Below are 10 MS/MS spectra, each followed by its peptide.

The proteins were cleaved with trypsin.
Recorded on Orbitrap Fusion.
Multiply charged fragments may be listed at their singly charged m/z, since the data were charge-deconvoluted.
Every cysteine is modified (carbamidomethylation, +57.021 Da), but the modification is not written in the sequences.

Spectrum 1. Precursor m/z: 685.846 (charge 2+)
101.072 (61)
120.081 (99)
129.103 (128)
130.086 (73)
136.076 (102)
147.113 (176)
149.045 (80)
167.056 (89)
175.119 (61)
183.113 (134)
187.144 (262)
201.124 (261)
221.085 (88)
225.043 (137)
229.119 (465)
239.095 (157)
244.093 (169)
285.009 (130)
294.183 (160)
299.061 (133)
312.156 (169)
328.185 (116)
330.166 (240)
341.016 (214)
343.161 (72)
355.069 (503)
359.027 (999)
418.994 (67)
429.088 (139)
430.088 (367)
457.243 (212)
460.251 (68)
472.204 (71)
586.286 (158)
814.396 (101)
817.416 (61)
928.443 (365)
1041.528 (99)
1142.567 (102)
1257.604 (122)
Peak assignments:
y1 147.113
y2 294.183
y3 457.243
y4 586.286
y6 814.396
y7 928.443
y8 1041.528
y9 1142.567
y10 1257.604
b2 229.119
b3 330.166
y1-H2O 129.103
y1-NH3 130.086
b3-H2O 312.156
a2 201.124
internal-NE 244.093
internal-NEV 343.161
internal-NEVE 472.204
imm(F) 120.081
imm(Y) 136.076
Proposed peptide: IDTLNEVEYFK (almost certain)
Calculated monoisotopic mass: 1369.6765 Da; Share of listed intensity explained: 46%; Bond coverage: 9 of 10

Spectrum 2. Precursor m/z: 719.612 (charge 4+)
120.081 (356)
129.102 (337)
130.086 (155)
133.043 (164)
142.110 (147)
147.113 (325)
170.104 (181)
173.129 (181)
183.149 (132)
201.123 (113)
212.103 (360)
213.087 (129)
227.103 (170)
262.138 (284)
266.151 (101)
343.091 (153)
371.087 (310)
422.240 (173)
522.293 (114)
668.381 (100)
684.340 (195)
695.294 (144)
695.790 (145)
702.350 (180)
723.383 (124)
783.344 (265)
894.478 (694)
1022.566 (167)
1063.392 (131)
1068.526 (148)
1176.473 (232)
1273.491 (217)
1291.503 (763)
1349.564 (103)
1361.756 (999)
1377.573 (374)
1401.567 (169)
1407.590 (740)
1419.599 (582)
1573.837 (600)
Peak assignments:
y6 668.381
y8 894.478
y9 1022.566
y11^3 422.240
y12 1361.756
y14 1573.837
b7 723.383
y19-NH3^2 1068.526
imm(F) 120.081
imm(C(cam)) 133.043
Proposed peptide: MAPNPIVFACSNPDPEIKPELAHATR (highly likely)
Calculated monoisotopic mass: 2874.4157 Da; Share of listed intensity explained: 32%; Bond coverage: 7 of 25

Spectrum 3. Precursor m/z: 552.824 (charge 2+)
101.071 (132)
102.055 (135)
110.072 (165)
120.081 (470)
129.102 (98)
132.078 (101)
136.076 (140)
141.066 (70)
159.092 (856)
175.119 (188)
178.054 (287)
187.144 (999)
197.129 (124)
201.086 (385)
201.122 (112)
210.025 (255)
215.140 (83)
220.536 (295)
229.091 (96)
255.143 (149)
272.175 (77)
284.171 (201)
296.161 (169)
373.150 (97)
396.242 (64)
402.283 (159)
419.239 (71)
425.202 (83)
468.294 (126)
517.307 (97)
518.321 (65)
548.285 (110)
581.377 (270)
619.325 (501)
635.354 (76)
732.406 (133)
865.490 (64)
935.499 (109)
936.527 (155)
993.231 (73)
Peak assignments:
y2 284.171
y4 468.294
y5 581.377
b3 296.161
b4 425.202
y1-H2O 129.102
y7-H2O^2 396.242
a2 197.129
imm(Q) 101.071
imm(E) 102.055
imm(H) 110.072
Proposed peptide: [Gln->pyro-Glu]-QLAEVLALHK (almost certain)
Calculated monoisotopic mass: 1103.6339 Da; Share of listed intensity explained: 20%; Bond coverage: 5 of 9

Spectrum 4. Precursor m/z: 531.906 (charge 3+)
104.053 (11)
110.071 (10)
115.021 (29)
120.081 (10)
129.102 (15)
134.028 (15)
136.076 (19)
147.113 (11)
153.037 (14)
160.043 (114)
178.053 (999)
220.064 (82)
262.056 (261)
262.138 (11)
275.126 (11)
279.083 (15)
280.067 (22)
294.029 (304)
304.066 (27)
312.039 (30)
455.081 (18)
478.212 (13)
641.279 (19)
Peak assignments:
y1 147.113
y2 262.138
y4 478.212
y5 641.279
b2 275.126
y1-H2O 129.102
imm(M) 104.053
imm(H) 110.071
imm(F) 120.081
imm(Y) 136.076
Proposed peptide: HHAFETMVYSEDK (highly likely)
Calculated monoisotopic mass: 1592.6929 Da; Share of listed intensity explained: 6%; Bond coverage: 5 of 12

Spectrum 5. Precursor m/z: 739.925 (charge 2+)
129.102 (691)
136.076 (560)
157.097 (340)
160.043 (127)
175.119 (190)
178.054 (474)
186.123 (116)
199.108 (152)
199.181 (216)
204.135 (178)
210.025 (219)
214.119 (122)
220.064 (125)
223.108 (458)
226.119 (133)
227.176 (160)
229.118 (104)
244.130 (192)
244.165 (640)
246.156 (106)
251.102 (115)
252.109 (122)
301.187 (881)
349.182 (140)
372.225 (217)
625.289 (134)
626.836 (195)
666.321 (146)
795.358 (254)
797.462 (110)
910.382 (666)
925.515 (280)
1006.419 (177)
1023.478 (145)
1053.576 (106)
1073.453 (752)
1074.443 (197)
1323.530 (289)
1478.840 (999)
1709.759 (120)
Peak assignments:
y1 175.119
y3 349.182
y7 797.462
y9 925.515
y10 1053.576
y12^2 626.836
b2 227.176
a2 199.181
precursor 1478.840
Proposed peptide: LLAQQGAHVIVSSR (highly likely)
Calculated monoisotopic mass: 1477.8365 Da; Share of listed intensity explained: 21%; Bond coverage: 6 of 13

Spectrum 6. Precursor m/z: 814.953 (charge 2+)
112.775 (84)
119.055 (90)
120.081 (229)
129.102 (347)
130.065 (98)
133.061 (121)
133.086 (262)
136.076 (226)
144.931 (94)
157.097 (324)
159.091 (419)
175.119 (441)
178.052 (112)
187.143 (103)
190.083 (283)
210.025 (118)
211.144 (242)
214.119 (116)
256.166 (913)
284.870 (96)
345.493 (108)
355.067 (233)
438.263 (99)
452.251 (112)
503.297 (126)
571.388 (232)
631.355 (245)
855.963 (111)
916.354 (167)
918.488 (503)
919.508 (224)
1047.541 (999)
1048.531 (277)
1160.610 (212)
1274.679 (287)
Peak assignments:
y1 175.119
y4 503.297
y5 631.355
y8 918.488
y9 1047.541
y10 1160.610
y11 1274.679
b2 157.097
b3 256.166
b5-NH3 452.251
a2 129.102
internal-VN 214.119
Proposed peptide: GVVVNIESTVQSIQR (almost certain)
Calculated monoisotopic mass: 1627.8893 Da; Share of listed intensity explained: 53%; Bond coverage: 9 of 14

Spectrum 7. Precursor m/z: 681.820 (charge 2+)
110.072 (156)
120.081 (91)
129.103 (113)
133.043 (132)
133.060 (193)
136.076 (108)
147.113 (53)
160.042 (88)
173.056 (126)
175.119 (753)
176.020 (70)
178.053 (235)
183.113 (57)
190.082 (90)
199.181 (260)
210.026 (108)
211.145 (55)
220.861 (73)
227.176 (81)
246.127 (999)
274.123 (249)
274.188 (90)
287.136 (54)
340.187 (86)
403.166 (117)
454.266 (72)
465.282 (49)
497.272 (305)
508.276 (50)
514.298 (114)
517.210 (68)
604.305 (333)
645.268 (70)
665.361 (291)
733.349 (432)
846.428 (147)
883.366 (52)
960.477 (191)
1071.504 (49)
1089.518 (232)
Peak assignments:
y1 175.119
y2 274.188
y6 604.305
y7 733.349
y8 846.428
y9 960.477
y10 1089.518
b2 274.123
b3 403.166
b4 517.210
y10-H2O 1071.504
a1 133.043
a2 246.127
Proposed peptide: CIENIEGSGEVR (almost certain)
Calculated monoisotopic mass: 1361.6245 Da; Share of listed intensity explained: 55%; Bond coverage: 7 of 11

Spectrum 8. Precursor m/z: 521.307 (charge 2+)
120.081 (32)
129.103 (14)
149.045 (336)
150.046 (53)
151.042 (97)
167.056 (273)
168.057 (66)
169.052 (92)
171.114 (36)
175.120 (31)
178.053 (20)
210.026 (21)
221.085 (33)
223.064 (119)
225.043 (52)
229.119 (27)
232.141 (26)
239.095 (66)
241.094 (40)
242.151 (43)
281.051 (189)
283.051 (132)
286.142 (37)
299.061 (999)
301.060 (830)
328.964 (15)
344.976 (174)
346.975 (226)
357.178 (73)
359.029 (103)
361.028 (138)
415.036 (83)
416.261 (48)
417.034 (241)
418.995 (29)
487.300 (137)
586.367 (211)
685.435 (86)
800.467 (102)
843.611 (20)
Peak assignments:
y1 175.120
y2 232.141
y4 416.261
y5 487.300
y6 586.367
y7 685.435
y8 800.467
b3 242.151
b4 357.178
Proposed peptide: AGLDVVAALGR (highly likely)
Calculated monoisotopic mass: 1040.5978 Da; Share of listed intensity explained: 14%; Bond coverage: 7 of 10

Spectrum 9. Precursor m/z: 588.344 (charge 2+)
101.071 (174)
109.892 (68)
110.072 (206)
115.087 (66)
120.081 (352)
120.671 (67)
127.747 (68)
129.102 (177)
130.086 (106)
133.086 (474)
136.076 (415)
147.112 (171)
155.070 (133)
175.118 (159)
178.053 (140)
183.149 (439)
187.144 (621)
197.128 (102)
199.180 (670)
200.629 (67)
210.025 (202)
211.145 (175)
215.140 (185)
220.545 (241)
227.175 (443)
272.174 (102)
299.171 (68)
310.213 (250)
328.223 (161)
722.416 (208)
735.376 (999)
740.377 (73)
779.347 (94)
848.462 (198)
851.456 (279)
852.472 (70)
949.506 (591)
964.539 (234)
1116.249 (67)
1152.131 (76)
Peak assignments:
y1 175.118
y2 272.174
y6 735.376
y7 848.462
y8 949.506
b2 227.175
b3 328.223
b3-H2O 310.213
a2 199.180
internal-LT-CO 187.144
internal-LT-H2O 197.128
internal-LT 215.140
imm(Q) 101.071
imm(F) 120.081
Proposed peptide: LLTLFSTQPR (highly likely)
Calculated monoisotopic mass: 1174.6710 Da; Share of listed intensity explained: 53%; Bond coverage: 5 of 9

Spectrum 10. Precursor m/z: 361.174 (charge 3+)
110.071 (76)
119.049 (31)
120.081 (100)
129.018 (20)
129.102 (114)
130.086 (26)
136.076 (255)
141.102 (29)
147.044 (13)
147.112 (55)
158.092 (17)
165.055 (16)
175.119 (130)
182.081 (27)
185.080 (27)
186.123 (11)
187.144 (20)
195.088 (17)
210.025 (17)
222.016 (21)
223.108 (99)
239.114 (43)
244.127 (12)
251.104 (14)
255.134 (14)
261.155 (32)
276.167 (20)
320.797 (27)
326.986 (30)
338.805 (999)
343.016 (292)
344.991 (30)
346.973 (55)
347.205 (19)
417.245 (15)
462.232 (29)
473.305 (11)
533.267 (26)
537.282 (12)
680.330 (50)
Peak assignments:
y1 175.119
y2 276.167
y3 347.205
y4 462.232
y5 533.267
y6 680.330
y1-NH3 158.092
y4-NH3^2 223.108
imm(H) 110.071
imm(F) 120.081
imm(Y) 136.076
Proposed peptide: YTHFADATR (highly likely)
Calculated monoisotopic mass: 1080.4989 Da; Share of listed intensity explained: 29%; Bond coverage: 6 of 8